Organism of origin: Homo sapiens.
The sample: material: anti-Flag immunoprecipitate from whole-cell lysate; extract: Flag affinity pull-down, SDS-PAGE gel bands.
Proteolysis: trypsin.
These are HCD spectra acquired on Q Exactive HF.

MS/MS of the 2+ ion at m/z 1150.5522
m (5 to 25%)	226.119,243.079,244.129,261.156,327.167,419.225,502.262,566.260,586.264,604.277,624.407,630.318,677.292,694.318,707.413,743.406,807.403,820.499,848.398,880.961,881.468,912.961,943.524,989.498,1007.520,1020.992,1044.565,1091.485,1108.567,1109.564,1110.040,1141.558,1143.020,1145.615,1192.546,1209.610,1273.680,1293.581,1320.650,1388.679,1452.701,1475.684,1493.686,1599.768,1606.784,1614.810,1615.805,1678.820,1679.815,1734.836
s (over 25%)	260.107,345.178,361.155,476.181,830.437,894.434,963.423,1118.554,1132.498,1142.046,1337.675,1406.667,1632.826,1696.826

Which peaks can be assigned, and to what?
b2-NH3 (243.08), y2-NH3 (244.13), b2 (260.11), y2 (261.16), y3-NH3 (345.18), b3 (361.16), y4 (419.23), b4 (476.18), y5-CH4SO (502.26), y5 (566.26), b5-H2O (586.26), b5 (604.28), y6-CH4SO (630.32), y6-NH3 (677.29), y6 (694.32), y7-CH4SO (743.41), y7 (807.40), y8-CH4SO (830.44), b7 (848.40), y16-CH4SO^2 (880.96), y16-CH4SO^2 iso1 (881.47), y8 (894.43), y16^2 (912.96), y9-CH4SO (943.52), b8 (963.42), y9 (1007.52), y18^2 (1020.99), y10-CH4SO (1044.57), b9 (1091.49), y10 (1108.57), y10 iso1 (1109.56), precursor-CH4SO^2 (1118.55), precursor-NH3^2 (1142.05), y11-CH4SO (1145.62), y11 (1209.61), y12-CH4SO (1273.68), b11 (1293.58), y12-NH3 (1320.65), y12 (1337.68), b12 (1406.67), y13 (1452.70), b13-H2O (1475.68), b13 (1493.69), y14 (1599.77), b14 (1606.78), y15-CH4SO (1632.83), y15-H2O (1678.82), y15-H2O iso1 (1679.82), y15 (1696.83), b15 (1734.84)

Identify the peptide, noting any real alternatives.
MQTDKPFDQTTISLQM[Oxidation]GTNK - 0.99

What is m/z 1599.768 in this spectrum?
m/z 1599.768 is due to y14, that is, the last 14 residues (FDQTTISLQMGTNK), charge 1+.

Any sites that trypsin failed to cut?
Count: 0.